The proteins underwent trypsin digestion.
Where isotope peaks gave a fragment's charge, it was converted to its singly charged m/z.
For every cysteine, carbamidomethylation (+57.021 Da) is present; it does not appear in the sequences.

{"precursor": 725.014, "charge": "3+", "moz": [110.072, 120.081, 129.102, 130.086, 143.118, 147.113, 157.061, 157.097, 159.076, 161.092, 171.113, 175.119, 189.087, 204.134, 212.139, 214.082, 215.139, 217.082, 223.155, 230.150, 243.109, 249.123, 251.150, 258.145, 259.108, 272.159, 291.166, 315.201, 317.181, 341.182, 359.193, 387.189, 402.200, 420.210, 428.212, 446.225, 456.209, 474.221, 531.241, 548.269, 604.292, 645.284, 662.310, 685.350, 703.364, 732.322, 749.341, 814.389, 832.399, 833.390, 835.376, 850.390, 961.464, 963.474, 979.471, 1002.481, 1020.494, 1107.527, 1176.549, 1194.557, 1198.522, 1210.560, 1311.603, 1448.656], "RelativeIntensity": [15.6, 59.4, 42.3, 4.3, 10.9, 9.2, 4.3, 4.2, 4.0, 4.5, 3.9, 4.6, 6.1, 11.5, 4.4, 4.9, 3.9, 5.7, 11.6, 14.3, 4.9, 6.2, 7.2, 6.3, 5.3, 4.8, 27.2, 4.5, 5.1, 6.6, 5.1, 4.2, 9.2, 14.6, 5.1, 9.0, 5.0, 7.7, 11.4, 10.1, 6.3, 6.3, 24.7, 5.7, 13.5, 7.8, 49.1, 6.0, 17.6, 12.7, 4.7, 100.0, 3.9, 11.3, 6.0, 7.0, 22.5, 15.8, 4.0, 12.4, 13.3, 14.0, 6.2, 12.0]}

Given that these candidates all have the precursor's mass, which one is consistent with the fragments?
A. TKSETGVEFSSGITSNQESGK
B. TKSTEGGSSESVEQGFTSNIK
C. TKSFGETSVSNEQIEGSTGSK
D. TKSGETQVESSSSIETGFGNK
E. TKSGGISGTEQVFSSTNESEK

The answer is A. b and y ions that find a matching peak: 20 for A, 5 for B, 4 for C, 4 for D and 3 for E.

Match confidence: firm
Identified fragments:
120.081  Imm-F
129.102  y1-H2O
130.086  y1-NH3
143.118  internal-GI-CO
147.113  y1
157.097  internal-GV
159.076  internal-TG
161.092  internal-TS-CO
171.113  internal-GI
189.087  internal-TS
204.134  y2
212.139  b2-H2O
215.139  internal-IT
217.082  internal-SE
230.150  b2
243.109  internal-NQ
258.145  internal-TGV
272.159  internal-GIT
291.166  y3
317.181  b3
359.193  internal-SGIT
387.189  internal-ETGV
402.200  y4-H2O
420.210  y4
428.212  b4-H2O
446.225  b4
531.241  y5-NH3
548.269  y5
604.292  b6
645.284  y6-NH3
662.310  y6
685.350  b7-H2O
703.364  b7
732.322  y7-NH3
749.341  y7
814.389  b8-H2O
832.399  b8
850.390  y8
961.464  b9-H2O
963.474  y9
979.471  b9
1002.481  y10-H2O
1020.494  y10
1107.527  y11
1176.549  y12-H2O
1194.557  y12
1210.560  b12